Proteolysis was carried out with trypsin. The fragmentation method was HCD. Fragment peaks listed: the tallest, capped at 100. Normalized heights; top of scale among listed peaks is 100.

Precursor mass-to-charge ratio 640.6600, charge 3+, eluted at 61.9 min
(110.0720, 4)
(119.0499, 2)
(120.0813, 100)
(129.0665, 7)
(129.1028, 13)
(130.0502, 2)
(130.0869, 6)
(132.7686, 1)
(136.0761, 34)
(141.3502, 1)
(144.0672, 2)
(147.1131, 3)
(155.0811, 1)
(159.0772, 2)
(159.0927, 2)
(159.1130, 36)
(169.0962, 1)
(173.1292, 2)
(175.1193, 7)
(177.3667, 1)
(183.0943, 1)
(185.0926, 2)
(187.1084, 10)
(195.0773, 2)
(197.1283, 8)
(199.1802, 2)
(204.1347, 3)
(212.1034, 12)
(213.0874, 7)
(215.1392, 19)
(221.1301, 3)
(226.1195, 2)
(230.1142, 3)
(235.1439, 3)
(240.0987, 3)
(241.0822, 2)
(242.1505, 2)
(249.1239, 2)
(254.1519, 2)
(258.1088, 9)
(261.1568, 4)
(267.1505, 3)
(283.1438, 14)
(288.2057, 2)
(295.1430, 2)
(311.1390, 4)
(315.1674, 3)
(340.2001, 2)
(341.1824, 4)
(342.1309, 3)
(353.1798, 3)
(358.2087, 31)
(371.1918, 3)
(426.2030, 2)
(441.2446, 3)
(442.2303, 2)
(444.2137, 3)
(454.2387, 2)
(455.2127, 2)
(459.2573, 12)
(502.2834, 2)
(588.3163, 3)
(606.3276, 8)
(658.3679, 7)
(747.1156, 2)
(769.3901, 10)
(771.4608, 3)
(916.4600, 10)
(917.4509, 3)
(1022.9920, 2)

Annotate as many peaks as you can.
y1 = 147.1131, y2 = 261.1568, y3 = 358.2087, y4 = 459.2573, y5 = 606.3276, y6 = 769.3901, y7 = 916.4600, b2 = 187.1084, b3 = 315.1674, b4 = 444.2137, y1-H2O = 129.1028, y1-NH3 = 130.0869, y3-H2O = 340.2001, y3-NH3 = 341.1824, y4-H2O = 441.2446, y4-NH3 = 442.2303, y4-H2O^2 = 221.1301, y5-H2O = 588.3163, b2-H2O = 169.0962, b4-H2O = 426.2030, a2 = 159.1130, internal PN = 212.1034, internal QE-CO = 230.1142, internal QE-H2O = 240.0987, internal IQ = 242.1505, internal TF = 249.1239, internal QE = 258.1088, internal FF-CO = 267.1505, internal FY-CO = 283.1438, internal FF = 295.1430, internal FY = 311.1390, internal QEI = 371.1918, F immonium = 120.0813, Y immonium = 136.0761

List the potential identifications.
1. SVQEIQATFFYFTPNK - almost certain